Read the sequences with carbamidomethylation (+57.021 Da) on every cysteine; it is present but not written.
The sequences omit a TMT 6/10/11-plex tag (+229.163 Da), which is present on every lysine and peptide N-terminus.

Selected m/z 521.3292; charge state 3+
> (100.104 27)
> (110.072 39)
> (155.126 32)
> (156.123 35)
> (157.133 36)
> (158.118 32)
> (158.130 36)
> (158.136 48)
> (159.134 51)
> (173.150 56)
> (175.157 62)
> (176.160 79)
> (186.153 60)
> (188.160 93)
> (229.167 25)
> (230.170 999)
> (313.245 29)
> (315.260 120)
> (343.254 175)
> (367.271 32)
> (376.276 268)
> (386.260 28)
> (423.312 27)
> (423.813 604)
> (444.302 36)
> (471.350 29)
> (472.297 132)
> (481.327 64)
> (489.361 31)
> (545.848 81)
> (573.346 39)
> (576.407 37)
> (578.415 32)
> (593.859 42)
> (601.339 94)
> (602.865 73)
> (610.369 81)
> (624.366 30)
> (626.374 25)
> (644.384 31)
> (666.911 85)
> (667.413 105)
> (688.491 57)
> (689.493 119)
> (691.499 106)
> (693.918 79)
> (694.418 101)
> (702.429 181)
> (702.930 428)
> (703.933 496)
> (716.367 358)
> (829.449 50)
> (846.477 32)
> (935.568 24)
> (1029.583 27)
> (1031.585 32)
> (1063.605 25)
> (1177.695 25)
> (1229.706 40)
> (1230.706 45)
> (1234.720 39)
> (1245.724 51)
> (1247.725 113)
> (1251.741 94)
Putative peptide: LEEDLKK (about even, 50%) or IEEDLKK (about even, 50%)
I/L variants: identical fragment masses.
Neutral mass: 1560.966 Da
Peaks accounted for (best match):
| m/z | ion |
|---|---|
| 230.170 | whole tag |
| 315.260 | a1 |
| 343.254 | b1 |
| 367.271 | y2++ |
| 376.276 | y1 |
| 423.813 | y3++ |
| 444.302 | a2 |
| 472.297 | b2 |
| 481.327 | y4++ |
| 545.848 | y5++ |
| 573.346 | a3 |
| 593.859 | b6++ |
| 601.339 | b3 |
| 610.369 | y6++ |
| 716.367 | b4 |
| 829.449 | b5 |

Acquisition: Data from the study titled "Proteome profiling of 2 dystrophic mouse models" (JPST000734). Derived from Mus musculus. Conditions of this sample: strain: C57BL/6 background; material: tibialis anterior muscle; health: mixed: healthy and Duchenne muscular dystrophy models; time: 16 weeks of age; multiplexed genotypes: wild type, mdx, mdx52 (3 mice each); fraction: IEF fraction 64. Peptides were produced with trypsin as the protease. Spectra were recorded on Q Exactive using HCD fragmentation.